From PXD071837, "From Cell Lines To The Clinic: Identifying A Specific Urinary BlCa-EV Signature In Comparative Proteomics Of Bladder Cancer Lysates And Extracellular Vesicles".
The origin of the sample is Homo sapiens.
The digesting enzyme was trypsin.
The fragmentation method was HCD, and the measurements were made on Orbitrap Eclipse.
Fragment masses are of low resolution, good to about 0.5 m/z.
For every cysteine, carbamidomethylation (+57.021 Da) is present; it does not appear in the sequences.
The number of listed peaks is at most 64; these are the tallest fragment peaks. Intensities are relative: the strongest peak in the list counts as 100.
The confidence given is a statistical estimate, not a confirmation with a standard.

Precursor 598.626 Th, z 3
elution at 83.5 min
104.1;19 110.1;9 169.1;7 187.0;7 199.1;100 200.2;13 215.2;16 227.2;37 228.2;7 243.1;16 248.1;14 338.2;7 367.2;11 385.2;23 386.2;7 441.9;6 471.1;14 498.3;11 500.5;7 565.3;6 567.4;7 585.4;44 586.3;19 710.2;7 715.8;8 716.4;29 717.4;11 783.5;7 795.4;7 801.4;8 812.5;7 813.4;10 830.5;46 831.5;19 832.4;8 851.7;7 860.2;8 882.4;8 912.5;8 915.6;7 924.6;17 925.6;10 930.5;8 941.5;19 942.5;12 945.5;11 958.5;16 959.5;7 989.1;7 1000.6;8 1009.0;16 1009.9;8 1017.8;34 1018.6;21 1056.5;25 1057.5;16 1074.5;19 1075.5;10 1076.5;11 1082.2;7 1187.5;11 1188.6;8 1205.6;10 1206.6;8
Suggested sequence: ENEVIEVKSMGESQSK
Chance of being right: 0.40
Measured neutral mass: 1792.856 Da
Matched peaks: 585.4 b5+, 813.4 b7+, 941.5 b8+, 471.1 b8++, 227.2 b2-NH3+, 567.4 b5-H2O+, 795.4 b7-H2O+, 104.1 imm M, 586.3 b5+ isotope, 942.5 b8+ isotope